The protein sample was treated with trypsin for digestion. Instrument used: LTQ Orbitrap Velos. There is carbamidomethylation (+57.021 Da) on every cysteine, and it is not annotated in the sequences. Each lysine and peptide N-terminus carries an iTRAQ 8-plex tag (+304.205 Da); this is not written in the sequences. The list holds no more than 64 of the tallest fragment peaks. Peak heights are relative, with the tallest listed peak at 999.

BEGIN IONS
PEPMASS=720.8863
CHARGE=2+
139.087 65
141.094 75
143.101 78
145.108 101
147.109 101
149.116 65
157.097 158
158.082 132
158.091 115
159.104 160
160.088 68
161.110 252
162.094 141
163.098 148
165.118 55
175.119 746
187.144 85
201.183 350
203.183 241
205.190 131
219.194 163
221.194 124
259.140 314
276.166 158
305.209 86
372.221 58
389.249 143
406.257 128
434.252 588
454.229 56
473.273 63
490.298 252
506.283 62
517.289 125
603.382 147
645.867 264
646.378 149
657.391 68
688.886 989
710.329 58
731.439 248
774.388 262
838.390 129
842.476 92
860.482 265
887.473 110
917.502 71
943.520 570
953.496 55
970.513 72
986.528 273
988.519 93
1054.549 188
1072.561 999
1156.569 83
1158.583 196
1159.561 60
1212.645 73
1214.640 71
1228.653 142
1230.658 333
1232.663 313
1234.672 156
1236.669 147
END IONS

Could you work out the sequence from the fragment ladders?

For precursor m/z 720.8863 and charge 2+: neutral mass 1439.758 Da.

y series, read from the C-terminus, beginning at water plus a proton (19.018):
y1 175.119: +156.101 = R
y2 276.166: +101.047 = T
y3 389.249: +113.083 = L/I
y4 490.298: +101.049 = T
y5 603.382: +113.084 = L/I
y6 731.439: +128.057 = Q
y7 860.482: +129.043 = E
Step from the last y ion to MH+: 580.28 = possibly E + M(+15.99), after taking off the terminal +304.21 (order not shown)

For the b series, read from the N-terminus and start from a proton (1.007):
b1 434.252: +433.245 = E with the terminal +304.21
b3 710.329: +276.077 = possibly E + M(+15.99) (order not shown)
b4 838.390: +128.061 = Q

The complement of y 860.482 lies 147.04 from b 434.252: M(+15.99)

For the matched peptide, EM(ox)EQITITR, the calculated mass is 1439.760 Da. Note that the steps do not separate L from I.

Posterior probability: 99%
Ions assigned: [(175.119, "y1"), (276.166, "y2"), (389.249, "y3"), (490.298, "y4"), (603.382, "y5"), (731.439, "y6"), (860.482, "y7"), (434.252, "b1"), (710.329, "b3"), (838.390, "b4"), (158.091, "y1-NH3"), (259.140, "y2-NH3"), (372.221, "y3-NH3"), (473.273, "y4-NH3"), (842.476, "y7-H2O"), (943.520, "y8-CH4SO"), (517.289, "b2-CH4SO"), (774.388, "b4-CH4SO"), (887.473, "b5-CH4SO"), (988.519, "b6-CH4SO"), (406.257, "a1"), (688.886, "precursor-CH4SO^2+")]